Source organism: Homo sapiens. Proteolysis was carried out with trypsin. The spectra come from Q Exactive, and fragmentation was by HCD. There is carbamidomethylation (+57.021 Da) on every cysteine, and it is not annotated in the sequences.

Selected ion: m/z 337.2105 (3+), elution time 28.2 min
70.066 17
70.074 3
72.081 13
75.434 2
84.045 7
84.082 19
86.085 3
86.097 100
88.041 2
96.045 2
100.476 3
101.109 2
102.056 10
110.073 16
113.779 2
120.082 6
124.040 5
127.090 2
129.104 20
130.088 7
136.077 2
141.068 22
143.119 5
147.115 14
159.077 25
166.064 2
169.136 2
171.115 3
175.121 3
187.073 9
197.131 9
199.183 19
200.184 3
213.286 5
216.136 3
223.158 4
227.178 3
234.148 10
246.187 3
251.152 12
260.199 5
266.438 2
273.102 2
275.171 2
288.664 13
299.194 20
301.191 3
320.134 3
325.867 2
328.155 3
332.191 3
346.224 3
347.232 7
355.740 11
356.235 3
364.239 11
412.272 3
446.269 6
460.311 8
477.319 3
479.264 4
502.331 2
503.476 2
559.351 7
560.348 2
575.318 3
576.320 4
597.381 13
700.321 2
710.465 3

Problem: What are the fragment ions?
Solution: 84.045 is E-H2O immonium, 84.082 is K-NH3 immonium, 86.097 is L/I immonium, 101.109 is K immonium, 102.056 is E immonium, 110.073 is H immonium, 129.104 is y1-H2O, 130.088 is y1-NH3, 147.115 is y1, 159.077 is a2, 187.073 is b2, 199.183 is II-CO internal, 216.136 is y2-H2O, 223.158 is IH-CO internal, 227.178 is II internal, 234.148 is y2, 251.152 is IH internal, 299.194 is y5++, 332.191 is b6++, 347.232 is y3, 355.740 is y6++, 364.239 is IIH internal, 412.272 is y7++, 460.311 is y4, 597.381 is y5, 710.465 is y6

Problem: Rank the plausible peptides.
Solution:
- GEIIHLISK: 99%

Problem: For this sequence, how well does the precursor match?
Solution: The mass error is +12.7 ppm, as the calculated m/z is 337.2062.